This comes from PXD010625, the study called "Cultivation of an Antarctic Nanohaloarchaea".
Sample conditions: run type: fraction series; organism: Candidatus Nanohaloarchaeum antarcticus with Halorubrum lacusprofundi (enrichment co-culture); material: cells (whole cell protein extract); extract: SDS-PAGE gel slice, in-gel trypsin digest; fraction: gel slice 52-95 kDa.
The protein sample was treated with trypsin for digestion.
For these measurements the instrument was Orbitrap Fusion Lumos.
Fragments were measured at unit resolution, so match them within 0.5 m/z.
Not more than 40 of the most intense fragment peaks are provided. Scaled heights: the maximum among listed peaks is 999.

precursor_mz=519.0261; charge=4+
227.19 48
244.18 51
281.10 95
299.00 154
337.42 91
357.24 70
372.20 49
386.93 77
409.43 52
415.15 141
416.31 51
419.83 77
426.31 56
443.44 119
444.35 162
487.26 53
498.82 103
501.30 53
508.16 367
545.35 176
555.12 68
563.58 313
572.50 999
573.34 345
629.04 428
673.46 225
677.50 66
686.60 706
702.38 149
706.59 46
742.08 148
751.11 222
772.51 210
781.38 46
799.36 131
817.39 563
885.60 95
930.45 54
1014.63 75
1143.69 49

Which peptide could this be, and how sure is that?
SRLSEEDIEEIVKEIQR - secure, 99%

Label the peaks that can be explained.
545.35 is y4; 673.46 is y5; 337.42 is y5(2+); 772.51 is y6; 386.93 is y6(2+); 885.60 is y7; 443.44 is y7(2+); 1014.63 is y8; 508.16 is y8(2+); 1143.69 is y9; 572.50 is y9(2+); 629.04 is y10(2+); 419.83 is y10(3+); 686.60 is y11(2+); 751.11 is y12(2+); 501.30 is y12(3+); 244.18 is b2; 357.24 is b3; 444.35 is b4; 702.38 is b6; 817.39 is b7; 409.43 is b7(2+); 930.45 is b8; 498.82 is y8-18(2+); 563.58 is y9-18(2+); 677.50 is y11-18(2+); 742.08 is y12-18(2+); 227.19 is b2-17; 426.31 is b4-18; 799.36 is b7-18

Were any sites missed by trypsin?
Missed cleavage count: 2; located after R2 and K13.